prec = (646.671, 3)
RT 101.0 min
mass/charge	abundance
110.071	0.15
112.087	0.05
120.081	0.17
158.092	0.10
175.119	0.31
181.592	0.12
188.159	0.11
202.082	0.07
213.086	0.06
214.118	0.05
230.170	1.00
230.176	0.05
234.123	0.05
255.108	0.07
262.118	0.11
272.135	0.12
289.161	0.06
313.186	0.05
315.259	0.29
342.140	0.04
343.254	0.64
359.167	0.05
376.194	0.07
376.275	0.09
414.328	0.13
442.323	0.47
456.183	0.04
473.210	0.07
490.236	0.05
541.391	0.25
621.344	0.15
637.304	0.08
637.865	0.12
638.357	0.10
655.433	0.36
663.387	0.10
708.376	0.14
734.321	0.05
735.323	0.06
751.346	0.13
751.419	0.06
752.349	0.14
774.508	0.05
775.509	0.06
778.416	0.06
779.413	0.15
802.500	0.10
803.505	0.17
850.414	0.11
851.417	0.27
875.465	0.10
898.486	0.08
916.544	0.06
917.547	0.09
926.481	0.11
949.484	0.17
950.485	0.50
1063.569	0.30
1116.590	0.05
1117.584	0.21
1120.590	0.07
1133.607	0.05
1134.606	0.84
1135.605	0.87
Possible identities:
#1 (+229.16)-IYDSAFHPDTGEK(+229.16) (uncertain, 60%)
#2 (+229.16)-LYDSAFHPDTGEK(+229.16) (outside chance, 35%)
Peaks accounted for (top candidate):
* 376.275 = y1 +K(+229.16)
* 663.387 = y4 +TGE
* 778.416 = y5 +D
* 875.465 = y6 +P
* 343.254 = b1 +(+229.16)-I
* 621.344 = b3 +YD
* 708.376 = b4 +S
* 779.413 = b5 +A
* 926.481 = b6 +F
* 315.259 = a1
* 751.419 = a5
* 898.486 = a6
* 110.071 = H immonium
* 120.081 = F immonium
* 230.170 = intact tag
Further peaks fit a co-eluting peptide: (+229.16)-LVVNFNSNR, 2+, precursor 646.37. Ions: y1 175.119, y2 289.161, y3 376.194, b2 442.323, y4 490.236, b3 541.391, y5 637.304, b4 655.433, y6 751.346, b5 802.500, y7 850.414, b6 916.544, y8 949.484

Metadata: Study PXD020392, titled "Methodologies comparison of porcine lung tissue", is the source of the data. The specimen is from Sus scrofa domesticus. Sample details: material: lung tissue; tmt mix: control and hydrogen sulfide inhalation lung samples; fraction: fraction 4. Digested with trypsin. MS instrument: Orbitrap Fusion Lumos | fragmentation: HCD.